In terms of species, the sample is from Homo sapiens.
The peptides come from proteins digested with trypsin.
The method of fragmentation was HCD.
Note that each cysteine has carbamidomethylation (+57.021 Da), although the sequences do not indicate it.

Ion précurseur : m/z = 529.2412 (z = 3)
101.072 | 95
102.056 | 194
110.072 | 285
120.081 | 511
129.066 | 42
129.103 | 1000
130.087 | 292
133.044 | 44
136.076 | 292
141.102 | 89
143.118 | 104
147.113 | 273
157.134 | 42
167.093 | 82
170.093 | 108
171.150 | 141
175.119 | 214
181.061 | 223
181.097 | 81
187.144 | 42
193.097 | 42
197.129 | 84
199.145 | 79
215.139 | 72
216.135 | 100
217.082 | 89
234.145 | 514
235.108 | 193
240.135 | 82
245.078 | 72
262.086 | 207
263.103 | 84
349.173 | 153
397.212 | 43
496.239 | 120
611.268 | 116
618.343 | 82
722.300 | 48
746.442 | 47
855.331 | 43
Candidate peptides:
#1 NM(+15.99)IKEVDEDFDSK 0.99
Share of listed intensity explained: 56%
Protein's organism: Homo sapiens
Residues the ladder does not order: N1-M2, I3-V6, D7-E8
Peak identities:
y(1): 147.113
y(2): 234.145
y(3): 349.173
y(4): 496.239
y(5): 611.268
y(7): 855.331
b(2): 262.086
y(1)-H2O: 129.103
y(1)-NH3: 130.087
y(2)-H2O: 216.135
y(6)-H2O: 722.300
imm. E: 102.056
imm. F: 120.081